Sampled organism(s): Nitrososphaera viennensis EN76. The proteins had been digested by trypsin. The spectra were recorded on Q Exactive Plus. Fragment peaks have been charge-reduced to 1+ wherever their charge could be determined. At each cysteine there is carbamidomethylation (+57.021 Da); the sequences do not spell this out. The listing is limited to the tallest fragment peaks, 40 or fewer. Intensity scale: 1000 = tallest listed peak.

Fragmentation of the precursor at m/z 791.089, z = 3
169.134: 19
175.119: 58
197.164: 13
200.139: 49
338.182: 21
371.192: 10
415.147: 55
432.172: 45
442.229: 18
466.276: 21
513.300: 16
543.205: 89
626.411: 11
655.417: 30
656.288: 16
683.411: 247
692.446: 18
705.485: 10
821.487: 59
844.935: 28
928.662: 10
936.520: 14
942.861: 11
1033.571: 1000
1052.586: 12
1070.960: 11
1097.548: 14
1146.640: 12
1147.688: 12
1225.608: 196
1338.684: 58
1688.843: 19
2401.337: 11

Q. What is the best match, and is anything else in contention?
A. KIAAEGIPSDDQIPDELIKYR
Conf.: near certain, 99%
Alternative assignments: -

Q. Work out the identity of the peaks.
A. 175.119 is y1 | 338.182 is y2 | 371.192 is internal AEGI | 415.147 is internal PSDD | 466.276 is y3 | 513.300 is b5 | 543.205 is internal PSDDQ | 655.417 is a7 | 656.288 is internal PSDDQI | 683.411 is b7 | 692.446 is y5 | 821.487 is y6 | 844.935 is y14++ | 936.520 is y7 | 1033.571 is y8 | 1097.548 is b11 | 1146.640 is y9 | 1225.608 is b12 | 1338.684 is b13 | 1688.843 is y14

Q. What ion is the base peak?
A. It is y8 at m/z 1033.571: the last 8 residues (PDELIKYR), charge 1+.

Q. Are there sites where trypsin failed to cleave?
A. The chain stayed uncut after K1 and K19, which makes 2.

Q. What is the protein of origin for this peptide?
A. NodB homology domain-containing protein (NVIE_016680, A0A060HR03), residues 365 to 385.